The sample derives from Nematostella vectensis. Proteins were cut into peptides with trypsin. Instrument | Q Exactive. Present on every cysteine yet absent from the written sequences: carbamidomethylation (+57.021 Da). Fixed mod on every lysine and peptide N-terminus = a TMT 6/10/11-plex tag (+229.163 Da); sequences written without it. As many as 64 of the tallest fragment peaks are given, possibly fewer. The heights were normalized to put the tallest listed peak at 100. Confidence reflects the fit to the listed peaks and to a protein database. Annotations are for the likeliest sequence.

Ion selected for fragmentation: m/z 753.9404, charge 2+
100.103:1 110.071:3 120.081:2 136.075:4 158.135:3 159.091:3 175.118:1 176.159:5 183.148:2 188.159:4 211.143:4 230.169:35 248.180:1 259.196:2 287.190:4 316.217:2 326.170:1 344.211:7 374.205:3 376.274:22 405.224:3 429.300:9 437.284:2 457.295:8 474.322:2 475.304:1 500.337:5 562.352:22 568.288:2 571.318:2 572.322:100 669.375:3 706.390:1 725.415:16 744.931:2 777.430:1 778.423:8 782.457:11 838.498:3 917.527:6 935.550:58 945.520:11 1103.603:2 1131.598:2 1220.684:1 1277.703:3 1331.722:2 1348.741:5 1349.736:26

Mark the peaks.
376.274 y1+ +K, 562.352 y2+ +W, 725.415 y3+ +Y, 838.498 y4+ +L, 935.550 y5+ +P, 1220.684 y8+ +GLD, 287.190 b1+ +G, 344.211 b2+ +G, 457.295 b3+ +L, 572.322 b4+ +D, 669.375 b5+ +P, 782.457 b6+ +L, 945.520 b7+ +Y, 1131.598 b8+ +W, 259.196 a1+, 316.217 a2+, 429.300 a3+, 917.527 a7+, 1103.603 a8+, 744.931 precursor-H2O++, 183.148 internal PL-CO, 211.143 internal PL, 326.170 internal LDP, 374.205 internal PLY, 136.075 immonium Y, 159.091 immonium W, 230.169 whole tag

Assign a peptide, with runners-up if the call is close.
1. GGLDPLYWK, probability 99%

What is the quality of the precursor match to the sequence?
The calculated m/z equals 753.9397; accordingly, the error equals +1.0 ppm.

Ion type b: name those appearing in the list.
b1, b2, b3, b4, b5, b6, b7 and b8.

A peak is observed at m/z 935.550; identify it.
The identity of the m/z 935.550 peak is y5+: the last 5 residues (PLYWK), charge 1+.